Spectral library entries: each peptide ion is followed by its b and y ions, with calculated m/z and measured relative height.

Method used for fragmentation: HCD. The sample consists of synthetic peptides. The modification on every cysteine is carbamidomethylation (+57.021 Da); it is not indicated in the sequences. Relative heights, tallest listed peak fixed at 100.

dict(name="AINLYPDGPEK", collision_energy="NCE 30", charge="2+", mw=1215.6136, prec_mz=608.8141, data={185.1284: (24, "b2"), 299.1714: (53, "b3"), 373.2082: (3, "y3"), 412.2554: (13, "b4"), 430.2296: (22, "y4"), 516.7535: (2, "y9++"), 545.2566: (5, "y5"), 575.3188: (2, "b5"), 642.3093: (100, "y6"), 805.3727: (61, "y7"), 918.4567: (17, "y8"), 1032.4996: (44, "y9")})

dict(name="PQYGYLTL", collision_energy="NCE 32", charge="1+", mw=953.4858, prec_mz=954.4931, data={226.1186: (100, "b2"), 233.1496: (8, "y2"), 389.1819: (40, "b3"), 446.2034: (40, "b4"), 609.2667: (34, "b5"), 722.3508: (16, "b6"), 823.3985: (11, "b7")})

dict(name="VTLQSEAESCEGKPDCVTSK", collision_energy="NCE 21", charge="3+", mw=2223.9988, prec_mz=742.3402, data={201.1234: (30, "b2"), 442.2660: (15, "b4"), 684.3001: (10, "y12++"), 709.3185: (10, "y6"), 710.3246: (5, "b13++"), 748.8214: (10, "y13++"), 784.3400: (30, "y14++"), 806.3713: (10, "y7"), 848.8613: (20, "y15++"), 892.3773: (100, "y16++"), 956.4066: (60, "y17++"), 1012.9486: (55, "y18++"), 1063.4724: (15, "y19++")})

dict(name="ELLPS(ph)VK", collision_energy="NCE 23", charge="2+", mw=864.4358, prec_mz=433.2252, data={147.1128: (10, "y1"), 243.1339: (21, "b2"), 246.1812: (3, "y2"), 255.6198: (8, "y4++"), 312.1618: (17, "y5++"), 356.2180: (3, "b3"), 413.1796: (14, "y3"), 510.2323: (100, "y4"), 623.3164: (29, "y5"), 736.4005: (2, "y6")})

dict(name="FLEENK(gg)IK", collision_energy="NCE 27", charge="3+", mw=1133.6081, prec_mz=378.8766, data={147.1128: (100, "y1"), 260.1969: (96, "y2"), 261.1598: (72, "b2"), 390.2024: (31, "b3"), 494.2771: (5, "y7++"), 502.3347: (35, "y3"), 519.2449: (9, "b4"), 616.3777: (35, "y4"), 633.2878: (7, "b5"), 745.4203: (46, "y5"), 874.4629: (33, "y6")})

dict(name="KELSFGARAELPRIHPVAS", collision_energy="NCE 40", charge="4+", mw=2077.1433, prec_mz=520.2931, data={106.0499: (26, "y1"), 177.0870: (25, "y2"), 258.1448: (8, "b2"), 276.1554: (2, "y3"), 371.2289: (5, "b3"), 373.2082: (7, "y4"), 458.2609: (3, "b4"), 472.9405: (2, "y13+++"), 485.9404: (12, "b13+++"), 523.6351: (8, "b14+++"), 545.2880: (6, "b10++"), 569.3214: (100, "b15+++"), 569.9811: (35, "y16+++"), 601.6723: (4, "b16+++"), 601.8300: (3, "b11++"), 634.6951: (2, "b17+++"), 650.3564: (2, "b12++"), 708.9072: (12, "y13++"), 728.4070: (4, "b13++"), 784.9490: (3, "b14++"), 810.9521: (4, "y15++"), 853.4785: (14, "b15++"), 854.4681: (10, "y16++")})

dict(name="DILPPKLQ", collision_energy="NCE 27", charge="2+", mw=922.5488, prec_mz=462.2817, data={147.0764: (1, "y1"), 229.1183: (45, "b2"), 291.6841: (25, "y5++"), 342.2024: (8, "b3"), 348.2262: (13, "y6++"), 485.3082: (15, "y4"), 582.3610: (100, "y5"), 695.4450: (15, "y6")})

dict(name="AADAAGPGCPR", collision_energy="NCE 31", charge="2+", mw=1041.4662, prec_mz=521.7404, data={143.0815: (17, "b2"), 175.1190: (1, "y1"), 258.1085: (50, "b3"), 272.1717: (9, "y2"), 293.6419: (9, "y5++"), 322.1527: (5, "y6++"), 329.1456: (25, "b4"), 357.6712: (2, "y7++"), 400.1827: (6, "b5"), 432.2024: (2, "y3"), 457.2041: (3, "b6"), 489.2238: (4, "y4"), 586.2766: (49, "y5"), 643.2980: (100, "y6"), 714.3351: (53, "y7"), 785.3723: (16, "y8"), 900.3992: (17, "y9")})

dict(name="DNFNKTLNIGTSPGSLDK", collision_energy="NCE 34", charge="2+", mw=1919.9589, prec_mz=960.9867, data={147.1128: (12, "y1"), 230.0771: (48, "b2"), 262.1397: (17, "y2"), 375.2238: (10, "y3"), 377.1456: (12, "b3"), 462.2558: (10, "y4"), 491.1885: (6, "b4"), 519.2773: (7, "y5"), 616.3301: (100, "y6"), 619.2834: (6, "b5"), 703.3621: (30, "y7"), 715.8961: (4, "y14++"), 720.3311: (15, "b6"), 772.9175: (2, "y15++"), 804.4098: (10, "y8"), 833.4152: (4, "b7"), 846.4518: (1, "y16++"), 861.4312: (54, "y9"), 903.4733: (4, "y17++"), 947.4581: (5, "b8"), 974.5153: (19, "y10"), 1060.5422: (6, "b9"), 1088.5582: (25, "y11"), 1201.6423: (20, "y12"), 1302.6899: (26, "y13"), 1305.6433: (2, "b12"), 1430.7849: (7, "y14"), 1544.8279: (5, "y15")})